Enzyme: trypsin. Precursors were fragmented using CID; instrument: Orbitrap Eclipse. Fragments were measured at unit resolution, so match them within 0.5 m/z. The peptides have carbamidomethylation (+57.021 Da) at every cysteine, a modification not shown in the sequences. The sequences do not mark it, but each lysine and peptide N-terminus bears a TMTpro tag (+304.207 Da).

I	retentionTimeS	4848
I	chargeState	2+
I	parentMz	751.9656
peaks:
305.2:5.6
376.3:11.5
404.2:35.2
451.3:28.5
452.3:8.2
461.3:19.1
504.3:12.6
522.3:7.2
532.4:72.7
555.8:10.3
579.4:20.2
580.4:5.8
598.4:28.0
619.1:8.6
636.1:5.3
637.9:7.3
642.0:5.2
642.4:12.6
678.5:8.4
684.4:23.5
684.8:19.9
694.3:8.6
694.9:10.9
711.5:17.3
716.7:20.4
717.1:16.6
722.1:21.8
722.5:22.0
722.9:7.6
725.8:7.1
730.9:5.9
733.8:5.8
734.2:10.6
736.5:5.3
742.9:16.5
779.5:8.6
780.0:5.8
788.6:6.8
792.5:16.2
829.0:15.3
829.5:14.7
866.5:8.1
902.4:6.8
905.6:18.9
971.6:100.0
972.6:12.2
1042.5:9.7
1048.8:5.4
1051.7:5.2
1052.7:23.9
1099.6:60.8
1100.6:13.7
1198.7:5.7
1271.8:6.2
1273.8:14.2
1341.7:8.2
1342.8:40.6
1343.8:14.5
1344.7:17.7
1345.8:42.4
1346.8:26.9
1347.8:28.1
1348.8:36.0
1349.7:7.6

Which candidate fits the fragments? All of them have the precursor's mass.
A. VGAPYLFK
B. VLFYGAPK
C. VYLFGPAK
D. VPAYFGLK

Choice A, VGAPYLFK. Matching b and y ions: 13 for A, 5 for B, 6 for C and 4 for D.

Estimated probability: 0.99
Matched peaks: 451.3 is y1; 598.4 is y2; 711.5 is y3; 971.6 is y5; 1042.5 is y6; 1099.6 is y7; 404.2 is b1; 461.3 is b2; 532.4 is b3; 792.5 is b5; 905.6 is b6; 1052.7 is b7; 376.3 is a1; 504.3 is a3; 742.9 is precursor-18^2+; 452.3 is y1 isotope; 972.6 is y5 isotope; 1100.6 is y7 isotope